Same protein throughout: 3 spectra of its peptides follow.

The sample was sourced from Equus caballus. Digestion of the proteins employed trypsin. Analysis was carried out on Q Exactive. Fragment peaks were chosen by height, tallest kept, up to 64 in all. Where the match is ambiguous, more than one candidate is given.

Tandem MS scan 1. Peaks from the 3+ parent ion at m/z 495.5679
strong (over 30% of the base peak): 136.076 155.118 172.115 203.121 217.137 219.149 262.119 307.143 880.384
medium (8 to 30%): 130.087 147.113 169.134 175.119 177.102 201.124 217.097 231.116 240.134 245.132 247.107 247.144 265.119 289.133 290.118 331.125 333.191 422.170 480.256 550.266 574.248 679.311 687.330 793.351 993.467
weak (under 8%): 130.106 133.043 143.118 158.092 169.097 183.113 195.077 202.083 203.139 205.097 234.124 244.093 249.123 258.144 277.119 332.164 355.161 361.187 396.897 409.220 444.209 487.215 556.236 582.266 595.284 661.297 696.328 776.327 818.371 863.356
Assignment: GGFVMLSNEKDC[Carbamidomethyl]K
P(correct): 0.99
Identified fragments: 147.113 -> y1; 307.143 -> y2; 422.170 -> y3; 550.266 -> y4; 679.311 -> y5; 793.351 -> y6; 880.384 -> y7; 993.467 -> y8; 262.119 -> b3; 361.187 -> b4; 130.087 -> y1-NH3; 289.133 -> y2-H2O; 290.118 -> y2-NH3; 661.297 -> y5-H2O; 776.327 -> y6-NH3; 863.356 -> y7-NH3; 234.124 -> a3; 333.191 -> a4; 331.125 -> internal SNE; 332.164 -> internal MLS; 444.209 -> internal LSNE; 487.215 -> internal NEKD; 133.043 -> immonium C(cam)

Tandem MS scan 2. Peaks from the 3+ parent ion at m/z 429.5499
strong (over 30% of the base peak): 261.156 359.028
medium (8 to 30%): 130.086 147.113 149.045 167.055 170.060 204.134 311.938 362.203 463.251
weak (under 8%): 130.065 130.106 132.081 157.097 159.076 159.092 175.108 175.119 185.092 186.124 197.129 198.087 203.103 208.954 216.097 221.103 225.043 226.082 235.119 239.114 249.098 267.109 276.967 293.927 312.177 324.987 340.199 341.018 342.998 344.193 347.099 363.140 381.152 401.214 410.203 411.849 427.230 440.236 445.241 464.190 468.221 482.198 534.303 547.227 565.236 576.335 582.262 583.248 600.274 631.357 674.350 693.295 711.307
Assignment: NEHTTQITTGGK
P(correct): 0.99
Identified fragments: 147.113 -> y1; 204.134 -> y2; 261.156 -> y3; 362.203 -> y4; 463.251 -> y5; 576.335 -> y6; 381.152 -> b3; 482.198 -> b4; 583.248 -> b5; 711.307 -> b6; 130.086 -> y1-NH3; 186.124 -> y2-H2O; 344.193 -> y4-H2O; 445.241 -> y5-H2O; 226.082 -> b2-H2O; 363.140 -> b3-H2O; 464.190 -> b4-H2O; 565.236 -> b5-H2O; 693.295 -> b6-H2O; 216.097 -> a2; 468.221 -> internal HTTQ

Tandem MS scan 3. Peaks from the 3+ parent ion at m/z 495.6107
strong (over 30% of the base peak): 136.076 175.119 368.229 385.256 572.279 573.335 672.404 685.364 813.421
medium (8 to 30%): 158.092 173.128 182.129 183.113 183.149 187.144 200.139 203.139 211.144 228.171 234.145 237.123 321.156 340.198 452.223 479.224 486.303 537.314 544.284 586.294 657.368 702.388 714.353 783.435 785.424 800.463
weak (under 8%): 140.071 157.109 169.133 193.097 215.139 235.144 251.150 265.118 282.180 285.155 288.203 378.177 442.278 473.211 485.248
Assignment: VNRDSLQVSTPLR
P(correct): 0.99
Identified fragments: 175.119 -> y1; 288.203 -> y2; 385.256 -> y3; 486.303 -> y4; 573.335 -> y5; 672.404 -> y6; 800.463 -> y7; 485.248 -> b4; 572.279 -> b5; 685.364 -> b6; 813.421 -> b7; 157.109 -> y1-H2O; 158.092 -> y1-NH3; 368.229 -> y3-NH3; 235.144 -> y4-NH3²⁺; 783.435 -> y7-NH3; 544.284 -> a5; 657.368 -> a6; 785.424 -> a7; 183.149 -> internal PL-CO; 211.144 -> internal PL; 473.211 -> internal NRDS

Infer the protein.
Vitamin K-dependent protein S (PROS1, A0A3Q2HAN3).

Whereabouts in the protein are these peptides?
GGFVMLSNEKDCK (425-437), NEHTTQITTGGK (602-613), VNRDSLQVSTPLR (815-827).

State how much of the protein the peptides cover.
38 of 912 residues; coverage 4%.